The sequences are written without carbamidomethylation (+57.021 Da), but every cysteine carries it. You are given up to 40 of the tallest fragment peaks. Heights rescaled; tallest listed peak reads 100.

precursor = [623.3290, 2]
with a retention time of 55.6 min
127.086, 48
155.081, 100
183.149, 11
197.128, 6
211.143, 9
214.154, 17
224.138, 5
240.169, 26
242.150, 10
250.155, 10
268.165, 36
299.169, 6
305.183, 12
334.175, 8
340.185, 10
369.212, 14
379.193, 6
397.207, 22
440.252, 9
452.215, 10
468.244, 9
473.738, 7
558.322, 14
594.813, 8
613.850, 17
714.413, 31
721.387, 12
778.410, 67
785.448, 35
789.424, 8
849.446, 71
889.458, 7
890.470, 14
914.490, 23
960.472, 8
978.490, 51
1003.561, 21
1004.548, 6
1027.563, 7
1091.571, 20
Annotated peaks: a2 127.086 | b2 155.081 | internal PL-CO 183.149 | internal PL 211.143 | a3 240.169 | b3-H2O 250.155 | b3 268.165 | y3 305.183 | internal PLE 340.185 | a4 369.212 | b4-H2O 379.193 | b4 397.207 | a5 440.252 | y4 452.215 | b5 468.244 | y6-CH4SO 558.322 | y12++ 594.813 | y8-CH4SO 714.413 | y7 721.387 | y8 778.410 | y9-CH4SO 785.448 | y9 849.446 | y10-CH4SO 914.490 | y10-H2O 960.472 | y10 978.490 | y11 1091.571
Interpretation: GPLEAGVGLM(+15.99)GTK (prob. 99%)
Modified residues: oxidation on M10
Matched intensity: 83%
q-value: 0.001
Precursor neutral mass: 1244.643 Da
Residues whose order the peaks leave open: V7-L9, G11-K13

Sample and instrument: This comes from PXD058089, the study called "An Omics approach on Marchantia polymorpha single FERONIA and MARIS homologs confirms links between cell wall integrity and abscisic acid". The sample under study is from Marchantia polymorpha. Conditions of this sample: run type: fraction series; material: thallus with rhizoids; pooled conditions: Tak-1, Tak-2, Mpfer-1, Mpmri-1; extract: strong cation exchange fractionation; fraction: SCX fraction 6. Digested with trypsin. The measurements used Q Exactive Plus as the mass spectrometer and HCD for fragmentation.